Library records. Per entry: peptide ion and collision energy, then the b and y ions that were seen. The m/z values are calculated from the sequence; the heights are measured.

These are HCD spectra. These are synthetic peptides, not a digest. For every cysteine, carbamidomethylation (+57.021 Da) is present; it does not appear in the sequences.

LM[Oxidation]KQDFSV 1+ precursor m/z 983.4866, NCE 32
```
205.118=90 y2
261.127=529 b2
352.187=60 y3
389.222=300 b3
517.280=450 b4
595.272=120 y5
632.307=519 b5
723.367=999 y6
779.376=320 b6
866.408=150 b7
```

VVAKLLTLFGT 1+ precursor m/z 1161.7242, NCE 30
```
199.144=180 b2
270.181=150 b3
398.276=290 b4
511.360=959 b5
624.444=779 b6
725.492=999 b7
838.576=889 b8
892.550=100 y8
963.587=70 y9
985.644=519 b9
1042.666=130 b10
```

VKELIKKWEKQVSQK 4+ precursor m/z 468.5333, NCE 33
```
147.113=999 y1
228.171=180 b2
357.213=160 b3
359.216=30 y6^2+
387.552=60 y9^3+
430.251=40 y10^3+
461.272=60 y4
467.945=50 y11^3+
470.297=140 b4
548.654=310 y13^3+
577.850=70 b9^2+
580.825=549 y9^2+
591.352=559 y14^3+
644.872=280 y10^2+
701.414=230 y11^2+
717.425=200 y6
757.956=130 y12^2+
822.478=230 y13^2+
1160.642=60 y9
```

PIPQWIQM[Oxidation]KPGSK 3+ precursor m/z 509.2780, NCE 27
```
211.144=150 b2
388.219=40 y4
545.789=30 y9^2+
609.819=20 y10^2+
622.335=20 b5
658.345=999 y11^2+
663.349=20 y6
714.887=20 y12^2+
791.408=30 y7
904.492=20 y8
1090.571=40 y9
```

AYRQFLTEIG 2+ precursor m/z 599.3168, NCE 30
```
189.123=330 y2
235.108=20 b2
318.166=10 y3
333.672=10 b5^2+
390.214=30 b6^2+
391.209=40 b3
419.214=20 y4
440.737=100 b7^2+
505.259=100 b8^2+
519.267=30 b4
666.336=110 b5
779.420=270 b6
880.468=170 b7
963.526=10 y8
1009.510=999 b8
```

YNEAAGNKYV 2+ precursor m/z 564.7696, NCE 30
```
118.086=360 y1
278.114=999 b2
281.150=260 y2
407.156=549 b3
478.193=190 b4
580.309=330 y5
651.346=709 y6
722.383=599 y7
848.390=290 b8
851.426=579 y8
965.469=210 y9
```

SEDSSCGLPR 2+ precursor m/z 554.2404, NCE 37
```
175.119=190 y1
217.082=500 b2
272.172=400 y2
332.109=140 b3
442.277=300 y4
602.308=290 y5
689.340=370 y6
776.372=529 y7
891.399=999 y8
```

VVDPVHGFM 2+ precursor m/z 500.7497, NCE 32
```
150.058=110 y1
199.144=440 b2
297.127=20 y2
314.171=110 b3
344.168=60 y6^2+
354.148=20 y3
411.224=10 b4
491.207=999 y4
510.292=80 b5
590.276=80 y5
687.328=699 y6
704.373=20 b7
802.355=609 y7
851.441=20 b8
901.424=160 y8
```

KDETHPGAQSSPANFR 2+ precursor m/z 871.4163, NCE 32
```
175.119=42 y1
566.281=83 y11^2+
604.320=62 y5
611.278=479 b5
634.810=83 y12^2+
685.334=42 y13^2+
691.352=42 y6
749.855=83 y14^2+
778.384=62 y7
807.369=42 y15^2+
836.390=42 b8
906.443=42 y8
977.480=42 y9
1034.501=83 y10
1131.554=999 y11
1268.613=83 y12
```

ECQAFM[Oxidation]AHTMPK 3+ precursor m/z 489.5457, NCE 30
```
147.113=216 y1
244.166=999 y2
290.081=136 b2
307.160=45 y5^2+
342.679=68 y6^2+
375.206=170 y3
416.196=386 y7^2+
476.254=227 y4
489.730=954 y8^2+
525.249=783 y9^2+
589.278=170 y10^2+
613.313=238 y5
684.350=443 y6
831.385=238 y7
978.454=136 y8
1049.491=23 y9
```